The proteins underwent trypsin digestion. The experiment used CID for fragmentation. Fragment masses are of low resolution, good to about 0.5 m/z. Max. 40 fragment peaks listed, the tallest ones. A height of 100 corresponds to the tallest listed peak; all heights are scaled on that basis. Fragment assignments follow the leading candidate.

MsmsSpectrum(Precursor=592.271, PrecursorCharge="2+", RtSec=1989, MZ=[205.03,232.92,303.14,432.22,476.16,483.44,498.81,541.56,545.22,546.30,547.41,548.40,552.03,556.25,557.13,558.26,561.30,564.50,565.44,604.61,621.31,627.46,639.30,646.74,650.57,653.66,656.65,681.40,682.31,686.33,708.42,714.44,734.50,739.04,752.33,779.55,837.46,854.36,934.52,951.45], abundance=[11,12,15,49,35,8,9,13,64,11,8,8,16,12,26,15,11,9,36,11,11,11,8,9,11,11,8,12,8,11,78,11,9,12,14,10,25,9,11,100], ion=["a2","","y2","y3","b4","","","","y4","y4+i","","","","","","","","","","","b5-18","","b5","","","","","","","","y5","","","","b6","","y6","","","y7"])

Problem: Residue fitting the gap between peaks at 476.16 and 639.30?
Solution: The step is 163.14; tyrosine (Y) has residue mass 163.06 and matches it.

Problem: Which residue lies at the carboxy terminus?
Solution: R, arginine.

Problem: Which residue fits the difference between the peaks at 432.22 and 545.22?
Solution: The spacing comes out at 113.00. That corresponds to leucine or isoleucine (L/I), residue mass 113.08.

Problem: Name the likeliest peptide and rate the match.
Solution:
#1 TMNEYIEQR, 99%

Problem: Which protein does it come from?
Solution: Glutamate receptor 2 (Gria2, P23819, Mus musculus), residues 728 to 736; number of other genes with the same peptide: 8.

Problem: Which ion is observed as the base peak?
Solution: Peak at m/z 951.45, assigned y7: the last 7 residues (NEYIEQR), charge 1+.

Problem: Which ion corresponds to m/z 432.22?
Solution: m/z 432.22 is y3: the last 3 residues (EQR), charge 1+.